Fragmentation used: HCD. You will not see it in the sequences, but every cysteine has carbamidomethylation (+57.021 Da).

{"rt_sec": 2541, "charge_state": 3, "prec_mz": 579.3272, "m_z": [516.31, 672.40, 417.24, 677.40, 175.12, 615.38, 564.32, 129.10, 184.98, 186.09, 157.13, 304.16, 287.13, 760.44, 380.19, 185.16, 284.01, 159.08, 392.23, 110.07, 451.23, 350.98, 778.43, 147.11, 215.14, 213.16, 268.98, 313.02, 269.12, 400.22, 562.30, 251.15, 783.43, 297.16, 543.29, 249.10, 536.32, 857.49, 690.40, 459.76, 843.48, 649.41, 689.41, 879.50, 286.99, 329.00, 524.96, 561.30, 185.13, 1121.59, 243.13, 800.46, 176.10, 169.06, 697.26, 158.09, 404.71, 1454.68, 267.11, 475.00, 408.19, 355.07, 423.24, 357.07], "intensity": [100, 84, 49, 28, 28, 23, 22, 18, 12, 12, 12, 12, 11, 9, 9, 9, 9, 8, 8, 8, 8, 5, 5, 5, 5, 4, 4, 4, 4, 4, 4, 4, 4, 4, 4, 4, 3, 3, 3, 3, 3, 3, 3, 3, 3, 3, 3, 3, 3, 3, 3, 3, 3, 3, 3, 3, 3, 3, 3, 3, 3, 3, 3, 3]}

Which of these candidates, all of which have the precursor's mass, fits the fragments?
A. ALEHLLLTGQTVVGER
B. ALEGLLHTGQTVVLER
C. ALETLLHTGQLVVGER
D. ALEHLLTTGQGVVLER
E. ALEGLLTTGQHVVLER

D, sequence ALEHLLTTGQGVVLER.

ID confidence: 99%
Ions assigned:
- 110.07: H immonium
- 157.13: a2
- 158.09: y1-NH3
- 159.08: internal TG
- 175.12: y1
- 185.13: b2
- 185.16: internal VL-CO
- 186.09: internal GQ
- 213.16: internal VL
- 215.14: internal LT
- 243.13: internal LE
- 251.15: internal HL
- 287.13: y2-NH3
- 304.16: y2
- 380.19: internal LEH
- 400.22: y3-NH3
- 417.24: y3
- 451.23: b4
- 516.31: y4
- 536.32: a5
- 561.30: b11(2+)
- 564.32: b5
- 615.38: y5
- 649.41: a6
- 672.40: y6
- 677.40: b6
- 760.44: b7-H2O
- 783.43: y7-NH3
- 800.46: y7
- 857.49: y8
- 879.50: b8
- 1121.59: b11